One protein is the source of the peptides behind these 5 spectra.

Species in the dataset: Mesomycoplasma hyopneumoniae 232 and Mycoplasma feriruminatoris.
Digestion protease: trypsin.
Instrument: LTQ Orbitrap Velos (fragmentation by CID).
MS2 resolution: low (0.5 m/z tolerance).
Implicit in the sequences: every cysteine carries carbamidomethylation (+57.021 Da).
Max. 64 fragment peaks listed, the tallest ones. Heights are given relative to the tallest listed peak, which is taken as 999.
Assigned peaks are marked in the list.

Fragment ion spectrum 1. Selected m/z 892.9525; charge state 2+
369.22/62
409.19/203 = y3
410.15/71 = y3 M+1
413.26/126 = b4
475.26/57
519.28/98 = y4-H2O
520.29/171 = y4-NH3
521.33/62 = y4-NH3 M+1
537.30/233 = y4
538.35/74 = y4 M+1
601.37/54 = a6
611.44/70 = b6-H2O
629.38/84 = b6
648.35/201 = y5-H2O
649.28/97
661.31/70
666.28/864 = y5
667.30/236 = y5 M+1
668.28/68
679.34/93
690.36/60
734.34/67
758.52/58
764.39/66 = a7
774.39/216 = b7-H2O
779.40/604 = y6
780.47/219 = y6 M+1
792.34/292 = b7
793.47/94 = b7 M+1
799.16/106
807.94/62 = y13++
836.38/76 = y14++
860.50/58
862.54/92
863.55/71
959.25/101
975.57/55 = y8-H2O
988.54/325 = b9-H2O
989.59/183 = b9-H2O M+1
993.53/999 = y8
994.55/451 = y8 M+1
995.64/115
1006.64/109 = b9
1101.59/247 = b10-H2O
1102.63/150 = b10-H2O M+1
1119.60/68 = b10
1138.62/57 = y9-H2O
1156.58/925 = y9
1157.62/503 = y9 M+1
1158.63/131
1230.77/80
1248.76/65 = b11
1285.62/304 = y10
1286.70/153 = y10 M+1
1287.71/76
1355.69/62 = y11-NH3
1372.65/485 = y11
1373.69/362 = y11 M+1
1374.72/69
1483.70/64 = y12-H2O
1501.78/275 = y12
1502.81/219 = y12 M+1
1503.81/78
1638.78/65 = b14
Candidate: IGIESEYLTIEQFDK (confidence 99%)

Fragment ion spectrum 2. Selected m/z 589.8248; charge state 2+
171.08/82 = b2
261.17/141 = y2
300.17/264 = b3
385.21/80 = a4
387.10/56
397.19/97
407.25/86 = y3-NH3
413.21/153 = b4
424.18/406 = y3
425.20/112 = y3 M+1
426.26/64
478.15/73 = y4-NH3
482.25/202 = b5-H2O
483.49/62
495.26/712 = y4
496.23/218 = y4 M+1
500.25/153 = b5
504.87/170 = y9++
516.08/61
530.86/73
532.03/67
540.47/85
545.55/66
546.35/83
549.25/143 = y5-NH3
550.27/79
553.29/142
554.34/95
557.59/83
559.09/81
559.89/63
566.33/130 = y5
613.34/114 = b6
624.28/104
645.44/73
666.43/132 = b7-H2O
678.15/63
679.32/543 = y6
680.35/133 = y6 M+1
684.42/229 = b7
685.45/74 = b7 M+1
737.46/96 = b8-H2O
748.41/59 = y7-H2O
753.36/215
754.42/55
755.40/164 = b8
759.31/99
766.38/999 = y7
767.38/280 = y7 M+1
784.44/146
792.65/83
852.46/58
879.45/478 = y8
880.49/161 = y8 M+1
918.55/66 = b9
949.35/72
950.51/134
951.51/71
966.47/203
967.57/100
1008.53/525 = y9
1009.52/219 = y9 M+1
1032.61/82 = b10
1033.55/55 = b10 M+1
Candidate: AVEISLAAYNK (confidence 99%)

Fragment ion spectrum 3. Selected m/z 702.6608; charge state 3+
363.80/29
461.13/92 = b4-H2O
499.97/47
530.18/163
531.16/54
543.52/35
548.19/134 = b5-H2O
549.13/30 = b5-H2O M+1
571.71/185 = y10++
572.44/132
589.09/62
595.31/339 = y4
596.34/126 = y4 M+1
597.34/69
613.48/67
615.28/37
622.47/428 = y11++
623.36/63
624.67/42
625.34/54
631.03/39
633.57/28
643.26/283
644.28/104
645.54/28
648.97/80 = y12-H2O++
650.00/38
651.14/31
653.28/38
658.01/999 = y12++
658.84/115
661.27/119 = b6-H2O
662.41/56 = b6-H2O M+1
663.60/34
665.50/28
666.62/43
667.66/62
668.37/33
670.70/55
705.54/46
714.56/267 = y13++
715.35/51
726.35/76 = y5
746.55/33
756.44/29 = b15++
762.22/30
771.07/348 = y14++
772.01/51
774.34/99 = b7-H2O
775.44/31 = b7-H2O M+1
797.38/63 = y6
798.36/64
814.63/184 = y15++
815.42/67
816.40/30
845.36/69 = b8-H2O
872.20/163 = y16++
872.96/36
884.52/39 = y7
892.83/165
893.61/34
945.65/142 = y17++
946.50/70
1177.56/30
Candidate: ESFDSIIATGSNSAMPHWR (confidence 99%)

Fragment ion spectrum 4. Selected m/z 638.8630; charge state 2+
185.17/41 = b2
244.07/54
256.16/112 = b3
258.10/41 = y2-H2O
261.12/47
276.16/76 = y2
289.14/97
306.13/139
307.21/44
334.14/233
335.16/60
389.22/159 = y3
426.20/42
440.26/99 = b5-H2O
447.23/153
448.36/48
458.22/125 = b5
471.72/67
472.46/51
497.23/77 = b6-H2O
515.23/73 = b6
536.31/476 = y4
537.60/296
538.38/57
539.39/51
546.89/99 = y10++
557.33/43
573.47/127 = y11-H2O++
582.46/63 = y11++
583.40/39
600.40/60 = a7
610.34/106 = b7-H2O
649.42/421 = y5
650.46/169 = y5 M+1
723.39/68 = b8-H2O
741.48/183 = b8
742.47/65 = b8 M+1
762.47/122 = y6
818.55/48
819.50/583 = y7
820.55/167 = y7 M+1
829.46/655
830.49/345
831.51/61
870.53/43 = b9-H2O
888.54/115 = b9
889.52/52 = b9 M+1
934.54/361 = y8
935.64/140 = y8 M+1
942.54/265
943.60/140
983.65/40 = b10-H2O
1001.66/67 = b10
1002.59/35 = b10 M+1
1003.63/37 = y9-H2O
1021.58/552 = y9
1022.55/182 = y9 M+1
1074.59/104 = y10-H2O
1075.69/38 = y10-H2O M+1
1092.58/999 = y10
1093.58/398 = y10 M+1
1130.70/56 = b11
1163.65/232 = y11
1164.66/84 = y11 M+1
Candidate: IAASDGILFIEK (confidence 99%)

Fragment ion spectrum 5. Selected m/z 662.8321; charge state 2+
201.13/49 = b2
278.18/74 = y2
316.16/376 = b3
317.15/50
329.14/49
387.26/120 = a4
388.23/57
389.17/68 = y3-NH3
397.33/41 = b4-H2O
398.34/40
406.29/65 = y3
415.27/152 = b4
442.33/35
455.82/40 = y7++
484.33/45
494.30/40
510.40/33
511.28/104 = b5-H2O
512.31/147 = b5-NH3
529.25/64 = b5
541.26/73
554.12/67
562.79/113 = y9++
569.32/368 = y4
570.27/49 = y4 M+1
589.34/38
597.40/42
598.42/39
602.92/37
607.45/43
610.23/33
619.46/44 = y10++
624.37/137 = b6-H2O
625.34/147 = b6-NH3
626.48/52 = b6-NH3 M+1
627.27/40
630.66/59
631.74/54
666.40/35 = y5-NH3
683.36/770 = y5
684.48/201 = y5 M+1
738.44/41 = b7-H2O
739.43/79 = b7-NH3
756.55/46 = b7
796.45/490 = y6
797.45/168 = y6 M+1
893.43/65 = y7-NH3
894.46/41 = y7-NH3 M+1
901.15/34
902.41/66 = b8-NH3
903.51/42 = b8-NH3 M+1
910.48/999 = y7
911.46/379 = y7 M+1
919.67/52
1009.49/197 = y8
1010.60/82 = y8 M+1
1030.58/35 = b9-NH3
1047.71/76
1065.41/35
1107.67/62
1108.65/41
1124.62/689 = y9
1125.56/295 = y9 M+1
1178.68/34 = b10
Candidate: SIDVNLNYQMK (confidence 99%)

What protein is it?
Xaa-pro aminopeptidase (pepP, Q5ZZM7, Mesomycoplasma hyopneumoniae).

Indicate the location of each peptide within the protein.
IAASDGILFIEK (32-43), IGIESEYLTIEQFDK (87-101), AVEISLAAYNK (134-144), SIDVNLNYQMK (157-167), ESFDSIIATGSNSAMPHWR (174-192).

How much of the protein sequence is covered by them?
20%, that is 68 of 345 residues.